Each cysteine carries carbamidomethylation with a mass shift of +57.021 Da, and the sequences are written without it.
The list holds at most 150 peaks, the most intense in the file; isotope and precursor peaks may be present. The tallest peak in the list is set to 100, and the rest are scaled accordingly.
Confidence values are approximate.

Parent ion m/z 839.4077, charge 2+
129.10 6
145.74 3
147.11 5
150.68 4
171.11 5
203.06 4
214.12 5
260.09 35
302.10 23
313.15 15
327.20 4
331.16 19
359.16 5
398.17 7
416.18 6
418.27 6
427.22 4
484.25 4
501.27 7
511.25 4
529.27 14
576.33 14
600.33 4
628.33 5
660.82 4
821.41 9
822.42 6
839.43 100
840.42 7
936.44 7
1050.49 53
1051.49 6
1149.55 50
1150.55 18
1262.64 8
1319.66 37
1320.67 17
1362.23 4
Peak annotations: 147.11 y1, 418.27 y4, 576.33 y6, 821.41 y8, 936.44 y9, 1050.49 y10, 1149.55 y11, 1262.64 y12, 1319.66 y13, 203.06 b2, 260.09 b3, 359.16 b4, 416.18 b5, 529.27 b6, 628.33 b7, 129.10 y1-H2O, 398.17 b5-H2O, 511.25 b6-H2O, 331.16 a4, 501.27 a6, 171.11 int(GL), 214.12 int(VN), 327.20 int(LVN), 822.42 y8 M+1, 1051.49 y10 M+1, 1150.55 y11 M+1, 1320.67 y13 M+1
Candidates, best first:
1) SN[Deamidated]GVGLVNDNMSASALK	high
Molecular formula: C68H116N20O27S
Precursor mass error: -1.8 ppm
Share of listed intensity explained: 68%
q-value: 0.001
Taxon: Liquorilactobacillus hordei
Observed mass: 1676.801 Da

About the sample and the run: The sample: organism: Liquorilactobacillus hordei; strain: TMW 1.1822; material: whole culture cells; treatment: none (single culture); time: 10 hour; medium: water kefir medium. Peptides were generated by digestion with trypsin. Fragmentation: HCD; instrument: Q Exactive HF.